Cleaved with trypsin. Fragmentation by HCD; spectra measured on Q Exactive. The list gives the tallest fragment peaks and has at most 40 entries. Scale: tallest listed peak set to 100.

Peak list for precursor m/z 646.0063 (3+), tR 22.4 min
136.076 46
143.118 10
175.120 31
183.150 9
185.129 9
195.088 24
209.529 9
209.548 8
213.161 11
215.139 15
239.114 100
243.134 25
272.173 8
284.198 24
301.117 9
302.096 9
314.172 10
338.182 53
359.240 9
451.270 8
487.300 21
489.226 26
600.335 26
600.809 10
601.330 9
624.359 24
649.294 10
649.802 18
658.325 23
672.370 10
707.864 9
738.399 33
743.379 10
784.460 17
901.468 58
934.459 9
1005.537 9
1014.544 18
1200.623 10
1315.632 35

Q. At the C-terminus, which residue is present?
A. It is arginine (R).

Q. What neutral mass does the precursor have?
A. Take the m/z, subtract 1.00728, multiply what remains by 3, and you get 1934.997 Da.

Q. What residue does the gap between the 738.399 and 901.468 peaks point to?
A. The spacing comes out at 163.069. That corresponds to tyrosine (Y), residue mass 163.063.

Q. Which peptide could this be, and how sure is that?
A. THVLAVN[Deamidated]GEIYNHQALR
Est. probability: 0.99
Other candidates: none close

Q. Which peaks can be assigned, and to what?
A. 136.076 = imm(Y), 175.120 = y1+, 185.129 = LA internal, 213.161 = VL internal, 215.139 = EI-CO internal, 239.114 = b2+, 243.134 = EI internal, 284.198 = VLA internal, 338.182 = b3+, 359.240 = y3+, 451.270 = b4+, 487.300 = y4+, 600.809 = y10++, 624.359 = y5+, 649.802 = y11-NH3++, 658.325 = y11++, 707.864 = y12++, 738.399 = y6+, 743.379 = y13++, 901.468 = y7+, 1014.544 = y8+, 1200.623 = y10+, 1315.632 = y11+

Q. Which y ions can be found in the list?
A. y1, y3, y4, y5, y6, y7, y8, y10, y11, y12 and y13.

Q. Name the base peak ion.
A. That's b2+ at m/z 239.114, in other words the first 2 residues (TH), charge 1+.